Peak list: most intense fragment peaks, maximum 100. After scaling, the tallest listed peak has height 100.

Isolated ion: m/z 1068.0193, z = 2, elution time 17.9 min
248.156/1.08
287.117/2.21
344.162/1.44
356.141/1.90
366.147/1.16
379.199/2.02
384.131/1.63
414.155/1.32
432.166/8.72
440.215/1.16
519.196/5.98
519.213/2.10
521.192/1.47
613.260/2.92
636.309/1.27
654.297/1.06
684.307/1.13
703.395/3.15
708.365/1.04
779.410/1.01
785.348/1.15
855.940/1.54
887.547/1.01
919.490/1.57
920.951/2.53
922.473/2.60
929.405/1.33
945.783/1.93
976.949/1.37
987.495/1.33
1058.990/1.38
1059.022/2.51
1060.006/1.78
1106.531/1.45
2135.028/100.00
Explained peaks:
m/z 414.155: b3-H2O
m/z 432.166: b3
m/z 519.196: b4
m/z 703.395: y6
m/z 920.951: y17(2+)
m/z 929.405: b17-H2O(2+)
m/z 1059.022: precursor-H2O(2+)
m/z 2135.028: precursor
Putative peptide: YMHSPVETASLTDVENTIK 90%
Mods: none | Error: -0.6 ppm | Matched intensity: 75% | Bond coverage: 4 of 18 | Organism: Akkermansia muciniphila | Neutral mass: 2134.024 Da

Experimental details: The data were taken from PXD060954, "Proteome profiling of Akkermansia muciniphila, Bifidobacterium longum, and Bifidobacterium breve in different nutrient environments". Material from Akkermansia muciniphila ATCC BAA-835 was analysed. Sample conditions: strain: ATCC BAA-835; treatment: monoculture; medium: BHI base medium; material: cell pellet; time: 24 h. Digestion of the proteins employed trypsin. Spectrometer: timsTOF Pro.